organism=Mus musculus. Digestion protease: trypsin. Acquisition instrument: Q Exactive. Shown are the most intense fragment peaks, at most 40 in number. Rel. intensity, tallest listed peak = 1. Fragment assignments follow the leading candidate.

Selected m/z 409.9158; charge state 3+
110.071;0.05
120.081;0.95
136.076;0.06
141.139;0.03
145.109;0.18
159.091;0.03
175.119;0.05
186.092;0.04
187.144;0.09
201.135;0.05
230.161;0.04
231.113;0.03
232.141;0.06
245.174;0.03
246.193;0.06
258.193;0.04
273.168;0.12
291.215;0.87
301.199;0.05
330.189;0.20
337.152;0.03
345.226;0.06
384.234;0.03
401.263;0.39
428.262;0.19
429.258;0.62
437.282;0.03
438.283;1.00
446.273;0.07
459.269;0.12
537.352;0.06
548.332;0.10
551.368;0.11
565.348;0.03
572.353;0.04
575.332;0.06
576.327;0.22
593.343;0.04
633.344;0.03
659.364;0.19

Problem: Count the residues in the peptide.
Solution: The peptide is 8 residues long.

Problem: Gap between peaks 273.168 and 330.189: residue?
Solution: The difference is 57.021, which corresponds to glycine (G), residue mass 57.021.

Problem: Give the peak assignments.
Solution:
  291.215 y1
  438.283 y2
  551.368 y3
  273.168 b1
  330.189 b2
  429.258 b3
  576.327 b4
  659.364 b5-18
  245.174 a1
  401.263 a3
  548.332 a4
  120.081 immonium F
  145.109 intact tag

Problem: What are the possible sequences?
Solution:
1) (itraq4)-QGVFTLFK(itraq4) (0.99)

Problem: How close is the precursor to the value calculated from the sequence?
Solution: By calculation the m/z is 409.9162, which means an error of -0.9 ppm.